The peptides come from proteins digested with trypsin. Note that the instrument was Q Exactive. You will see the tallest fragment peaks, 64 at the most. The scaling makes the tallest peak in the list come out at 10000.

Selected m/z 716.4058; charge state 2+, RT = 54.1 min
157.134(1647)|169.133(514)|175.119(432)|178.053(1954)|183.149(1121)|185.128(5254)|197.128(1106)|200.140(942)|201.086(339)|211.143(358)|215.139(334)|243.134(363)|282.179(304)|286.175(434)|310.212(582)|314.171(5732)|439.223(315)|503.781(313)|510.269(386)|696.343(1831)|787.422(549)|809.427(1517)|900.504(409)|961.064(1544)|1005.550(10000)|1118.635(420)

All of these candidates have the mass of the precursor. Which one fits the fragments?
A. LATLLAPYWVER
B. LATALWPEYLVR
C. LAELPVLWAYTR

LAELPVLWAYTR, candidate C. Matches (b and y ions) = 3 for A, 3 for B and 8 for C.

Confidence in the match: 99%
Annotated peaks: [(175.119, "y1 +R"), (510.269, "y4 +AYT"), (696.343, "y5 +W"), (809.427, "y6 +L"), (1005.550, "y8 +PV"), (1118.635, "y9 +L"), (185.128, "b2 +LA"), (314.171, "b3 +E"), (157.134, "a2"), (286.175, "a3"), (169.133, "internal-PV-CO"), (183.149, "internal-LP-CO"), (197.128, "internal-PV"), (201.086, "internal-AE"), (211.143, "internal-LP"), (215.139, "internal-EL-CO"), (243.134, "internal-EL"), (310.212, "internal-LPV")]